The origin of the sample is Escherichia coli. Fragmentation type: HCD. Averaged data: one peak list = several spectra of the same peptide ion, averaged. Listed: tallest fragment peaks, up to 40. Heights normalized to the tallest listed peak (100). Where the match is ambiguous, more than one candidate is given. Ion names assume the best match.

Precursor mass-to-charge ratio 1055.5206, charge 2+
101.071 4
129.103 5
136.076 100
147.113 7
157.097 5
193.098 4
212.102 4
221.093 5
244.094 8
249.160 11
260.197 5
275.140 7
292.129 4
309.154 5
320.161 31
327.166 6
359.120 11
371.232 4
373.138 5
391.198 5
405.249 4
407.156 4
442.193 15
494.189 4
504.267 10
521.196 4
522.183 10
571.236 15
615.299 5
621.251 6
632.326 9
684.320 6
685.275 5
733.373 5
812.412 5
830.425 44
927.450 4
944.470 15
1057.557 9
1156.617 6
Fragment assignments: 101.071 Imm-Q | 129.103 a2 | 136.076 Imm-Y | 147.113 y1 | 157.097 b2 | 193.098 internal GY-CO | 212.102 internal NP | 221.093 internal GY | 244.094 internal QD | 260.197 y2 | 309.154 internal PTQ-H2O | 320.161 b3 | 327.166 internal PTQ | 359.120 internal NDQ[Deamidated] | 371.232 y3-H2O | 373.138 internal QDE | 391.198 internal YIN | 442.193 internal PTQD | 504.267 y4 | 522.183 internal NDQ[Deamidated]Y | 571.236 internal PTQDE | 615.299 y5-NH3 | 632.326 y5 | 684.320 internal PTQDEL | 733.373 y6 | 812.412 y7-H2O | 830.425 y7 | 927.450 y8-NH3 | 944.470 y8 | 1057.557 y9 | 1156.617 y10
Top candidate: VGYINDQ[Deamidated]YVLNPTQDELK
Probability: 60%
Alternatives: VGYIN[Deamidated]DQYVLNPTQDELK [35%]
From protein: Polyribonucleotide nucleotidyltransferase (pnp, P05055)
Protein's organism: Escherichia coli